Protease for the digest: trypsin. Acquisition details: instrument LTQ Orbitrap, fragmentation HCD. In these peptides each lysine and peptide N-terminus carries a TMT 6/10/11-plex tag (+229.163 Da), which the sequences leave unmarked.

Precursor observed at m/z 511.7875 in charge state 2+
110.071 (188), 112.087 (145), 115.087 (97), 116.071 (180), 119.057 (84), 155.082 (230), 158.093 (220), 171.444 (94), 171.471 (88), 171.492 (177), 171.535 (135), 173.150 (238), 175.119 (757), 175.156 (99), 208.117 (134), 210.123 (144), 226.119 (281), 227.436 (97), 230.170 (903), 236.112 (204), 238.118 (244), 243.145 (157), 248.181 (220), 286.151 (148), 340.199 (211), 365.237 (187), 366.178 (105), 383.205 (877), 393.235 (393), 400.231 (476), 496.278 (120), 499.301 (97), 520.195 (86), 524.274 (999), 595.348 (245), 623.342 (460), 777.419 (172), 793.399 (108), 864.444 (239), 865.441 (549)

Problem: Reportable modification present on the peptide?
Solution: Negative.

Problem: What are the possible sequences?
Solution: YMVPGAR, probability 0.98

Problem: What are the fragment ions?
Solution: imm. R-NH3 112.09 | PG internal 155.08 | y1-NH3 158.09 | y1 175.12 | PGA internal 226.12 | intact tag 230.17 | y3-NH3 286.15 | a1 365.24 | y4-NH3 383.21 | b1 393.24 | y4 400.23 | a2 496.28 | y5 499.30 | b2 524.27 | a3 595.35 | b3 623.34 | b5 777.42

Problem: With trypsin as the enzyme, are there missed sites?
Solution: Missed sites: 0.

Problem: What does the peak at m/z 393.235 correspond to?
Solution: The signal at m/z 393.235 is annotated b1: the first residue (Y), charge 1+.